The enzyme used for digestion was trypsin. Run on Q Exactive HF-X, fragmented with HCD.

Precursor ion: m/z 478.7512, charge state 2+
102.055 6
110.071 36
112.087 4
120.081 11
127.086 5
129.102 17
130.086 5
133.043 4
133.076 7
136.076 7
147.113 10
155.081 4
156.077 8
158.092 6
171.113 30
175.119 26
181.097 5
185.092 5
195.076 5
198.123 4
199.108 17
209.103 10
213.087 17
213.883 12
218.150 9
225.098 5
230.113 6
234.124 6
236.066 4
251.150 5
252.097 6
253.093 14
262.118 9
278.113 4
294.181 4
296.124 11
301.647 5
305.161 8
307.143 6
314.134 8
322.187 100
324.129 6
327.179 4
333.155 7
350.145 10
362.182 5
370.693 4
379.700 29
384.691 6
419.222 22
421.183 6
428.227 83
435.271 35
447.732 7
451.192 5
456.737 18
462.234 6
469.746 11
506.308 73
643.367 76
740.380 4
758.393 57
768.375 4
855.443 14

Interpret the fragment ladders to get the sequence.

Precursor m/z = 478.7512, charge = 2+, neutral mass = 955.488 Da.

y fragments, read from the C-terminus, starting with one water and one proton (19.018):
y1 175.119: +156.101 = R
y2 322.187: +147.068 = F
y3 435.271: +113.084 = L/I
y4 506.308: +71.037 = A
y5 643.367: +137.059 = H
y6 758.393: +115.026 = D
y7 855.443: +97.050 = P
From the final y ion to the full peptide (MH+): 101.05 = T

b series, reading in from the N-terminus, initial value a proton (1.007):
b2 199.108: +198.101 = possibly P + T (order not shown)
b3 314.134: +115.026 = D
b4 451.192: +137.058 = H

The sequence assigned to this spectrum is TPDHAIFR, and its computed mass is 955.488 Da. The steps do not tell L from I, so the letters chosen there are not shown by the ladders.

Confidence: 99%
Ion assignments: 175.12: y1, 322.19: y2, 435.27: y3, 506.31: y4, 643.37: y5, 758.39: y6, 379.70: y6(2+), 855.44: y7, 428.23: y7(2+), 199.11: b2, 314.13: b3, 451.19: b4, 158.09: y1-17, 305.16: y2-17, 740.38: y6-18, 370.69: y6-18(2+), 419.22: y7-18(2+), 181.10: b2-18, 296.12: b3-18, 171.11: a2, 469.75: parent-18(2+), 185.09: internal-PD-28, 209.10: internal-HA, 213.09: internal-PD, 225.10: internal-DH-28, 253.09: internal-DH, 324.13: internal-DHA, 350.15: internal-PDH, 421.18: internal-PDHA, 110.07: imm H, 112.09: imm R-17, 120.08: imm F